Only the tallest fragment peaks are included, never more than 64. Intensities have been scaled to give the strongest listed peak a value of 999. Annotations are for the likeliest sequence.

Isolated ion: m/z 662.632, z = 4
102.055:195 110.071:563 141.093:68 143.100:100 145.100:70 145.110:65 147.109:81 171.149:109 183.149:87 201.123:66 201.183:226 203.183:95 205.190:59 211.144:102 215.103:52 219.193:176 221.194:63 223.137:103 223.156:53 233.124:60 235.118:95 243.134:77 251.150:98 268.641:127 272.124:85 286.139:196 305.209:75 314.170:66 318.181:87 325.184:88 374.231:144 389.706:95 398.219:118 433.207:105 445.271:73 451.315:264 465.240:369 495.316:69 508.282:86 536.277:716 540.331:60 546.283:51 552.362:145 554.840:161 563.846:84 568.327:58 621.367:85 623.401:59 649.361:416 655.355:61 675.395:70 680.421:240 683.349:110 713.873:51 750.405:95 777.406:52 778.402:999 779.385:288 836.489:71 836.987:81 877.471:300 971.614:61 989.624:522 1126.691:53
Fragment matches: 778.40 = b4 | 536.28 = b2 | 110.07 = H immonium | 989.62 = y7 | 649.36 = b3 | 465.24 = b1 | 877.47 = b5 | 451.32 = y1 | 680.42 = y4 | 286.14 = internal DGL | 102.06 = E immonium | 554.84 = y8-H2O++ | 552.36 = y2 | 398.22 = internal FLH | 433.21 = internal DGLF | 211.14 = internal PL | 251.15 = internal LH | 235.12 = internal HP | 750.41 = a4 | 183.15 = internal PL-CO | 318.18 = internal GLF | 508.28 = a2 | 272.12 = internal VDG | 621.37 = a3 | 563.85 = y8++ | 836.99 = y13++ isotope | 243.13 = internal LE | 305.21 = whole tag | 836.49 = y13++ | 495.32 = y7++ | 314.17 = internal ALE | 971.61 = y7-H2O | 623.40 = y3 | 223.16 = internal LH-CO | 1126.69 = y8 | 215.10 = internal VD
Sequences that fit:
- (+304.21)-C(+57.02)ALEVVDGLFLHPLVGATK(+304.21) | 99%
PTMs: an iTRAQ 8-plex tag on the N-terminus, carbamidomethylation on C1 and an iTRAQ 8-plex tag on K19
Calculated monoisotopic mass: 2646.5029 Da
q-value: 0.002
Protein: Sulfate adenylyltransferase (sat, B0JW81)
Residues: 213-231
Measured neutral mass: 2646.499 Da
Residues the ladder does not order: D7-L11, P13-V15

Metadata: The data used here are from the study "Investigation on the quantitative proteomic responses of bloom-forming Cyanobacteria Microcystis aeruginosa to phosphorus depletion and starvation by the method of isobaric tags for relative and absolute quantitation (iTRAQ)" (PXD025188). Sample: Microcystis aeruginosa. The study asks how phosphorus limitation changes the proteome of the bloom-forming cyanobacterium Microcystis aeruginosa FACHB-905 and its microcystin production. Cultures were grown for 7 days at 5.4, 0.054 or 0 mg/L phosphorus, and biological replicates were combined in one 8-plex iTRAQ experiment. The runs are the 15 SCX fractions of that single labelled mixture. Sample conditions: strain: FACHB-905; material: cells; medium: BG-11 with varied phosphorus; time: 7 days; mixed conditions: phosphorus 5.4 mg/L (2 replicates), 0.054 mg/L (3 replicates), 0 mg/L (3 replicates); fraction: SCX fraction 9. Protease for the digest: trypsin. Mass spectrometer Q Exactive HF, fragmentation HCD.